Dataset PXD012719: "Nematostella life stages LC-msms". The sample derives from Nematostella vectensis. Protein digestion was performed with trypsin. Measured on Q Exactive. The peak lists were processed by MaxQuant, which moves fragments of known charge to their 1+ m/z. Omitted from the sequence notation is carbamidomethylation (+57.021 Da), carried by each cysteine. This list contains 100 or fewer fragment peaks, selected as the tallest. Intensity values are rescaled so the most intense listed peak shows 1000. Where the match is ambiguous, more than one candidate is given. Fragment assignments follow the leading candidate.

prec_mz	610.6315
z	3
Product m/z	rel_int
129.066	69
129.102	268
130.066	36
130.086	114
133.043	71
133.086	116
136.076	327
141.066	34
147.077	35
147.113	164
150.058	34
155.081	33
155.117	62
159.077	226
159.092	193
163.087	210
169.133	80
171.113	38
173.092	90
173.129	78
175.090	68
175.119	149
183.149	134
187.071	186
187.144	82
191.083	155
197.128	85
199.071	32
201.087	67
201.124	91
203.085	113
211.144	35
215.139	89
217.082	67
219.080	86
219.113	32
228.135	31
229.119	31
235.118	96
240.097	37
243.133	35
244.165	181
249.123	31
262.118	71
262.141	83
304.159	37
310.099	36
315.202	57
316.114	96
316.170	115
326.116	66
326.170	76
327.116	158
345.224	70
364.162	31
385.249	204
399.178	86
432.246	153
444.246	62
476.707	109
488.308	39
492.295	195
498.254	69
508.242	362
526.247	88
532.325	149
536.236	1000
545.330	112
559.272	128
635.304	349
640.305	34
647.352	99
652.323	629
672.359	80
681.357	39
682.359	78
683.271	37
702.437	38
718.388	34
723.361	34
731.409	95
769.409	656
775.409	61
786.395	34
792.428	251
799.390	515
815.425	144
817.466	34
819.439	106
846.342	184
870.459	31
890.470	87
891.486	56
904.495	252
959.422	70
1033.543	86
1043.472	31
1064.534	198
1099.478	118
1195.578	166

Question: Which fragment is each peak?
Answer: 147.113 (y1), 262.141 (y2), 432.246 (y4), 545.330 (y5), 731.409 (y6), 1064.534 (y9), 1195.578 (y10), 399.178 (b4), 536.236 (b5), 635.304 (b6), 476.707 (b9^2+), 1099.478 (b10), 129.102 (y1-H2O), 130.086 (y1-NH3), 508.242 (a5), 262.118 (int. GFG), 159.092 (imm W)

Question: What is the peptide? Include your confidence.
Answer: {"HGFGHVMGEFWLGLDK": 0.99}